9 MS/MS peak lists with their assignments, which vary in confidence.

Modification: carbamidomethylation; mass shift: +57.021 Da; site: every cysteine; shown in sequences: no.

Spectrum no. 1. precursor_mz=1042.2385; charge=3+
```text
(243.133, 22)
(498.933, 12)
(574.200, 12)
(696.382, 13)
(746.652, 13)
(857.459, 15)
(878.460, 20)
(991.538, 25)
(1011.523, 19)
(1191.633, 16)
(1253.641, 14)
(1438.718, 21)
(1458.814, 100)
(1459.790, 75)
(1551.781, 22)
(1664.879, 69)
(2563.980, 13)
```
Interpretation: ELIGGAGDRADVVQGILPGLSLLDSIDVTTK at M+2
ID confidence: toss-up, 60%
Observed mass: 3123.694 Da (M+2 peak)
Annotated peaks: y8 (878.460), y9 (991.538), y11 (1191.633), y14 (1458.814), b2 (243.133), b13 (1253.641), b15 (1438.718), b16 (1551.781), b17 (1664.879)

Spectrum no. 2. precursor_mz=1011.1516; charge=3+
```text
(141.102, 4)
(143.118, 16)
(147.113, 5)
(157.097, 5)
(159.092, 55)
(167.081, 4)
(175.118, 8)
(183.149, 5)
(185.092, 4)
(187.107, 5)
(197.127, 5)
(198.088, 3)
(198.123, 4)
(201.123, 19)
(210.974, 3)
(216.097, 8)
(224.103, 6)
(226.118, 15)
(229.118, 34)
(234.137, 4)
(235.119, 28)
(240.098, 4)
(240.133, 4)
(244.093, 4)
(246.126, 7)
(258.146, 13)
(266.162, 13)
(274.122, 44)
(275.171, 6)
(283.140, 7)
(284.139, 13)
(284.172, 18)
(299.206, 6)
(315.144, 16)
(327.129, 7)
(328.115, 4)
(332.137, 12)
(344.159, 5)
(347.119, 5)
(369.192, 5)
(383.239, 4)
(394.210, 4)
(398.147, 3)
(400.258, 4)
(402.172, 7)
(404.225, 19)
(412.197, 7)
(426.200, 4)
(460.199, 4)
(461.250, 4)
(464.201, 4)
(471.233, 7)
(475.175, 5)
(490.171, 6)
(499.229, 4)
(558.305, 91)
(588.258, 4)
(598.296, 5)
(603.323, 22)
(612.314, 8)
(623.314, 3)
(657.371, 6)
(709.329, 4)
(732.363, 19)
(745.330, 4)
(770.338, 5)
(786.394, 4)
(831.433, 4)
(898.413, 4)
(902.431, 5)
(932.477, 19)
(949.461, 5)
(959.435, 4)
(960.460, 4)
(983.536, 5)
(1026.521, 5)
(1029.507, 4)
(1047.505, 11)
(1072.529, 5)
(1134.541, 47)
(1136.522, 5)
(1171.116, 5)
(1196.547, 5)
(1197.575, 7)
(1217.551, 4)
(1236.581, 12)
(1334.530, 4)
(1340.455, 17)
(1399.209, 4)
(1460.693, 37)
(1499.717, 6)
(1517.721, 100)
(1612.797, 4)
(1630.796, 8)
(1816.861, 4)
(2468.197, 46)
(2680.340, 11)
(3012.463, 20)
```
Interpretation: LCWQSQVGPSAWLGPQTSDTVEGYVHK at M+1
ID confidence: near certain, 99%
Formula: C135H200N36O42S | From protein: Ferrochelatase (BJF96_g8558, A0A2J8DS59) | Protein positions: 301-327 | Observed mass: 3030.433 Da (M+1 peak)
Annotated peaks: y1 (147.113), y2 (284.172), y3 (383.239), y5 (603.323), y6 (732.363), y7 (831.433), y8 (932.477), y9 (1047.505), y10 (1134.541), y13 (1460.693), y14 (1517.721), y15 (1630.796), y16 (1816.861), b2 (274.122), b3 (460.199), b4 (588.258), b8 (959.435), y2-H2O (266.162), y9-H2O (1029.507), y14-H2O (1499.717), y15-H2O (1612.797), b11-H2O (1196.547), a2 (246.126), internal-GPQ (283.140), internal-WQS (402.172), internal-CWQ (475.175), internal-PSAWLG (612.314), imm W (159.092)

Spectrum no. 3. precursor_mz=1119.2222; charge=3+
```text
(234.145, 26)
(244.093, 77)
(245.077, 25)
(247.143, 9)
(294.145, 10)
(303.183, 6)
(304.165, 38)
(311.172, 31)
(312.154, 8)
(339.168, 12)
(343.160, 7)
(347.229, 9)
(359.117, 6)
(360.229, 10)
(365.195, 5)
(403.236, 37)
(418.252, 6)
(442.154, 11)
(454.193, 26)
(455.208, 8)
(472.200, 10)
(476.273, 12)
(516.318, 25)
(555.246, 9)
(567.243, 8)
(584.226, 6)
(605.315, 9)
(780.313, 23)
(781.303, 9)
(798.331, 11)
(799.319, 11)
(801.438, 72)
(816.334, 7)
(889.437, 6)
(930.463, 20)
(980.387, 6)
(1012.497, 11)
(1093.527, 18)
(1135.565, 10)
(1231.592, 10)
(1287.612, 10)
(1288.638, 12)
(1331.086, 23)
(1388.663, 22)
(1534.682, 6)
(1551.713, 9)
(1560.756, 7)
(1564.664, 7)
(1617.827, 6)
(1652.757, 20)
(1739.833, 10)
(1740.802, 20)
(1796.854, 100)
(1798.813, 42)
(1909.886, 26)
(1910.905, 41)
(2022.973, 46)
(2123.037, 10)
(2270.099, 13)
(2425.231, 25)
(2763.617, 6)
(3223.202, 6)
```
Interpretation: ENIDENTIGVFVILGSTYTGHYEPVEEISK at M+2
ID confidence: near certain, 99%
Formula: C150H229N35O52 | Observed mass: 3354.645 Da (M+2 peak)
Annotated peaks: y2 (234.145), y3 (347.229), y4 (476.273), y5 (605.315), y7 (801.438), y8 (930.463), y9 (1093.527), y11 (1287.612), y12 (1388.663), y13 (1551.713), y14 (1652.757), y15 (1739.833), y16 (1796.854), y17 (1909.886), y18 (2022.973), y22 (2425.231), b2 (244.093), b4 (472.200), b7 (816.334), b28++ (1560.756), y13-NH3 (1534.682), b3-H2O (339.168), b4-H2O (454.193), b5-NH3 (584.226), b7-H2O (798.331), b7-NH3 (799.319), internal-DE (245.077), internal-VF (247.143), internal-GVF (304.165), internal-NID (343.160), internal-DEN (359.117), internal-FVI (360.229), internal-GVFV (403.236), y17 M+1 (1910.905)

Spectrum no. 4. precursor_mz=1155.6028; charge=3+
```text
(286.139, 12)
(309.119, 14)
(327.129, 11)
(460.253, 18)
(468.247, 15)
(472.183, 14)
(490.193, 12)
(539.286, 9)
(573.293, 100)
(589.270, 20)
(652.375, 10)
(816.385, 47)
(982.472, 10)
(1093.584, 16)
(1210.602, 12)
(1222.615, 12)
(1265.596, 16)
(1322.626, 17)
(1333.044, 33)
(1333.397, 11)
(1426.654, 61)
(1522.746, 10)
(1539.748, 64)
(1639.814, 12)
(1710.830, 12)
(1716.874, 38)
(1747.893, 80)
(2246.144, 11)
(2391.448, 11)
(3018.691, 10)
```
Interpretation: PTREEITYFGAGPALLPTDVLETAAQALIDYK at M+1
ID confidence: toss-up, 60%
Observed mass: 3463.787 Da (M+1 peak)
Annotated peaks: y10 (1093.584), y11 (1222.615), y16 (1747.893), b11 (1265.596), b12 (1322.626), b16 (1716.874), b10-NH3++ (589.270)

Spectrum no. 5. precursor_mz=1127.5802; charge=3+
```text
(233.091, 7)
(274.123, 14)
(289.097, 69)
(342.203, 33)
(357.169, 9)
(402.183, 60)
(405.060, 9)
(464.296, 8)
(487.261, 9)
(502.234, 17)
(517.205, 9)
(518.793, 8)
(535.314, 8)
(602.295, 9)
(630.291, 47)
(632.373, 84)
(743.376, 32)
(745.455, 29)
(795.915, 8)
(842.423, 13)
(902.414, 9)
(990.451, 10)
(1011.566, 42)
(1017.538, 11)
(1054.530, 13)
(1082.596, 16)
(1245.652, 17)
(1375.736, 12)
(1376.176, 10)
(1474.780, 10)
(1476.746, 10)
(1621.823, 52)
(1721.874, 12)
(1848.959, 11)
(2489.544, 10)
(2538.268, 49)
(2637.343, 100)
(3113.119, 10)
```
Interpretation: DIICQIVTSEISGDKVFSAAYAHELPAFGIK at M+1
ID confidence: near certain, 99%
Formula: C153H239N37O47S | Observed mass: 3379.719 Da (M+1 peak)
Annotated peaks: y4 (464.296), y5 (535.314), y6 (632.373), y7 (745.455), y9 (1011.566), y10 (1082.596), y11 (1245.652), y14 (1474.780), y15 (1621.823), y20++ (1054.530), y24 (2538.268), y25 (2637.343), y26++ (1375.736), b3 (342.203), b4 (502.234), b5 (630.291), b6 (743.376), a5 (602.295), internal-IC (274.123), internal-CQ (289.097)

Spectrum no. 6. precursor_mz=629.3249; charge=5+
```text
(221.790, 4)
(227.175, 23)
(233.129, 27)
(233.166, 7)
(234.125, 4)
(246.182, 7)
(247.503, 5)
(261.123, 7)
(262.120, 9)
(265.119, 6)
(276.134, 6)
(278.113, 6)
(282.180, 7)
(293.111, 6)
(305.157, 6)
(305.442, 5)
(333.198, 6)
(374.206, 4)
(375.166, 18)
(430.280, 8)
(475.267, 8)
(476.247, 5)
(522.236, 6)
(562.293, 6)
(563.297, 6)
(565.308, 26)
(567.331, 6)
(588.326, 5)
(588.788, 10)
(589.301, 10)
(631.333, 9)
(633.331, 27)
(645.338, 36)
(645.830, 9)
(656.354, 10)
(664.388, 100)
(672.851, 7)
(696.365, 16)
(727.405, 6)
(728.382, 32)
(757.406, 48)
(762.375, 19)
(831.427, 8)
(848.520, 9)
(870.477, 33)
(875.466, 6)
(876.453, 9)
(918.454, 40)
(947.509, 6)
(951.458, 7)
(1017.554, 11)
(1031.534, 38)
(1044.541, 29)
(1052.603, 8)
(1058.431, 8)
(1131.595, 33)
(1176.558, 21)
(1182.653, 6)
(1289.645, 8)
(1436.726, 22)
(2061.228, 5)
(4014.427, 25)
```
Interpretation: LDVSHQRDPAGLFLSNPYNFLTCHLVK at M+1
ID confidence: likely, 75%
Alternative assignments: LDVSHQRDPAGLFLSN(deam)PYNFLTCHLVK - long shot, 15%
A deamidated peptide is hard to tell from a heavier isotope of the unmodified one.
From protein: Velvet domain-containing protein (VDGE_30472, A0A444RU40) | Protein positions: 58-84 | Observed mass: 3141.588 Da (M+1 peak)
Annotated peaks under the best match: y2 (246.182), y5 (656.354), y6 (757.406), y7 (870.477), y8 (1017.554), y9 (1131.595), y11++ (696.365), b8 (951.458), b11 (1176.558), b11++ (588.788), b12 (1289.645), b12++ (645.338), b13 (1436.726), y15-NH3++ (918.454), internal-NPY (375.166), internal-NFLT (476.247), internal-PYNF (522.236)

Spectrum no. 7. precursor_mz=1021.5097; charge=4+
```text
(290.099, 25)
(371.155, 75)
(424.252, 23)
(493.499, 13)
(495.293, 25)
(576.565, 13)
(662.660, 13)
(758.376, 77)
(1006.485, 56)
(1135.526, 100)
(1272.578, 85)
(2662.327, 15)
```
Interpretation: DSSVPVINALSDDFHPLQIIADFTTLHETFPAAASADR at M+1
ID confidence: toss-up, 55%
Observed mass: 4082.010 Da (M+1 peak)
Annotated peaks: y8 (758.376), y10 (1006.485), y11 (1135.526), y12 (1272.578), b3 (290.099), b4-H2O (371.155), internal-PVIN (424.252)

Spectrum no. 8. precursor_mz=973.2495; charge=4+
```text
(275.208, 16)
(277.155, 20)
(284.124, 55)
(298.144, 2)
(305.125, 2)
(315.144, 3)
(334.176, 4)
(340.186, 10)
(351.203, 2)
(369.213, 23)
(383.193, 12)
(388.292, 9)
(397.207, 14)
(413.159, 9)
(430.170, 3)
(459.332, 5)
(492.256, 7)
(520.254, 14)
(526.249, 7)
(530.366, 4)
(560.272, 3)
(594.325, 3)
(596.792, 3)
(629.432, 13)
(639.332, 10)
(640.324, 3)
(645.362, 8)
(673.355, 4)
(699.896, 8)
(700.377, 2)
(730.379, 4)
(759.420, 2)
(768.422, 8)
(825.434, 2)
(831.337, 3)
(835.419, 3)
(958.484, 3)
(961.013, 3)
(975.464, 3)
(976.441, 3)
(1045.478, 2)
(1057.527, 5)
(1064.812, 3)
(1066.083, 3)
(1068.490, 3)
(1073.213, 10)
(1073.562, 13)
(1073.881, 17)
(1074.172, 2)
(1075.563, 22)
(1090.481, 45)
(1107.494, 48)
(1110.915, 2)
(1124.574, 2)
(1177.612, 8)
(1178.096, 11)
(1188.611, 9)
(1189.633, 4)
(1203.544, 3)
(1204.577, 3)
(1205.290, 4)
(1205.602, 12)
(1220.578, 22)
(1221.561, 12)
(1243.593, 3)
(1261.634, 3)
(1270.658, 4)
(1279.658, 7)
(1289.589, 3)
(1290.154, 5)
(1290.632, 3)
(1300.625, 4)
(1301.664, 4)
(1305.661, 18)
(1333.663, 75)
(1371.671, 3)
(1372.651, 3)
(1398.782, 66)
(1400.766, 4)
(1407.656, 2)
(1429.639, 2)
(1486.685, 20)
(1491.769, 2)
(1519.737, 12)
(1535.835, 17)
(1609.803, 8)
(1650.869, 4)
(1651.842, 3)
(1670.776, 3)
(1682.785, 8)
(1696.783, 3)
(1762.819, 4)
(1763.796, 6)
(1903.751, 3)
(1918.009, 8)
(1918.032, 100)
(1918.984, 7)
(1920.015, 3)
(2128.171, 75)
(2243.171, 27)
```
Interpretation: YLGPEIPAEDLLWQDPIPAVDHPLIDESDVAALKK with a sodium ion in place of a proton (+21.982 Da); the site is not settled
ID confidence: very likely, 90%
From protein: Catalase-peroxidase (katG, A0A2J8CR15) | Protein positions: 437-471 | Observed mass: 3888.969 Da
Annotated peaks: y2 (275.208), y3 (388.292), y4 (459.332), y5 (530.366), y6 (629.432), y10 (1075.563), y13 (1398.782), y13++ (699.896), y14 (1535.835), y14++ (768.422), y15 (1650.869), y18 (1918.032), y20 (2128.171), y21 (2243.171), y29+++ (1073.213), y30+++ (1110.915), y33+++ (1205.290), b2 (277.155), b3 (334.176), b5 (560.272), b6 (673.355), b10 (1107.494), b11 (1220.578), b12 (1333.663), b13 (1519.737), b15 (1762.819), y14-H2O++ (759.420), y22-NH3++ (1177.612), y23-NH3++ (1270.658), a6 (645.362), a12 (1305.661), internal-GPE (284.124), internal-WQ (315.144), internal-PEI (340.186), internal-PAVD (383.193), internal-LGPE (397.207), internal-WQD (430.170), internal-PAVDH (520.254)

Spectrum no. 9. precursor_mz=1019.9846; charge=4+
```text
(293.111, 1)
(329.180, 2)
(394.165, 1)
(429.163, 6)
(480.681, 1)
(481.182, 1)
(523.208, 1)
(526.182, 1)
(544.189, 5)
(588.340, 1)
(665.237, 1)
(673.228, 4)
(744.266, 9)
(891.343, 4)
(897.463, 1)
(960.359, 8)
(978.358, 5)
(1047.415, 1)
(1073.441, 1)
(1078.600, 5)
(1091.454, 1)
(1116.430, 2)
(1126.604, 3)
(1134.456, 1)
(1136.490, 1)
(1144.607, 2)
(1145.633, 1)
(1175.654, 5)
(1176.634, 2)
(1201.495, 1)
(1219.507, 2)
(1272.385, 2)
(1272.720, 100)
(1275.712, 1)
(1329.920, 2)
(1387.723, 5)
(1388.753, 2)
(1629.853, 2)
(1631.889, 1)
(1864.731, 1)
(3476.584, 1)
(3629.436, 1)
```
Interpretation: GVPESDDEAFSIQLSDESFETYELDPPPYTLEVTKK at M+1
ID confidence: toss-up, 60%
Observed mass: 4075.909 Da (M+1 peak)
Annotated peaks: y9 (1078.600), y10 (1175.654), y10++ (588.340), y11 (1272.720), y12 (1387.723), y14 (1629.853), b10 (1047.415), b11 (1134.456), b11-H2O (1116.430), internal-YE (293.111), internal-SIQ (329.180), internal-PESDDE (673.228)

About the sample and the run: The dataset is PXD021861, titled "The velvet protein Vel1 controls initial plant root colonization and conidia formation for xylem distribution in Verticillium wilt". The sample derives from Verticillium dahliae JR2. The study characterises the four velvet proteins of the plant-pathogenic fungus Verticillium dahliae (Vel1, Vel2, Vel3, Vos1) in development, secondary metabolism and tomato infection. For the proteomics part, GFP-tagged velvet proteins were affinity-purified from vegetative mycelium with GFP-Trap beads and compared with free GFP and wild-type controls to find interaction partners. The digest was prepared with trypsin. The data come from Q Exactive HF. Note that fragments of known charge are reported as if singly charged.